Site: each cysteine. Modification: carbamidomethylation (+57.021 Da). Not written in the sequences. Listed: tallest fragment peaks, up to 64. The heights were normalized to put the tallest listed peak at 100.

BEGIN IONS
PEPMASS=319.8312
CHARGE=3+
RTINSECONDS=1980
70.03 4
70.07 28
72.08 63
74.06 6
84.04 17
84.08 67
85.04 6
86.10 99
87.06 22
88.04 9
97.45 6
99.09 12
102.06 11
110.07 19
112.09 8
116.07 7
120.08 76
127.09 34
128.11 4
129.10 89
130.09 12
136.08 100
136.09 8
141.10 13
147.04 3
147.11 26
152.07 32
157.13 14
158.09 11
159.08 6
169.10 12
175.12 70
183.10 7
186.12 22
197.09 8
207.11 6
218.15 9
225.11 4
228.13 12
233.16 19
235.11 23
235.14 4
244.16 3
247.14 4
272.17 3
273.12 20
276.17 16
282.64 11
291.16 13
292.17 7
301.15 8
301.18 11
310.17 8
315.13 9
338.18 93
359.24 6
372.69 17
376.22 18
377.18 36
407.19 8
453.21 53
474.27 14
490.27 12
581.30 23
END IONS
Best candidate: NVYKDYR (very strong, 99%)
Mods: none
Monoisotopic mass: 956.4716 Da
Precursor mass error: +0.2 ppm
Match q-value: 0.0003
Order taken from the database: N1-V2
Assigned peaks:
m/z 136.08: Y immonium
m/z 338.18: y2
m/z 175.12: y1
m/z 84.08: K-NH3 immonium
m/z 72.08: V immonium
m/z 453.21: y3
m/z 377.18: b3
m/z 581.30: y4
m/z 87.06: a1
m/z 186.12: a2
m/z 372.69: y5++
m/z 291.16: y4++
m/z 158.09: y1-NH3
m/z 282.64: y4-NH3++
m/z 88.04: D immonium
m/z 112.09: R-NH3 immonium
m/z 407.19: internal YKD
m/z 197.09: b2-NH3

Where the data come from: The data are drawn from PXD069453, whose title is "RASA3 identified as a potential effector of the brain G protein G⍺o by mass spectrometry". Derived from Mus musculus. Proteins were subjected to digestion with trypsin. MS/MS on Q Exactive Plus, fragmentation by HCD.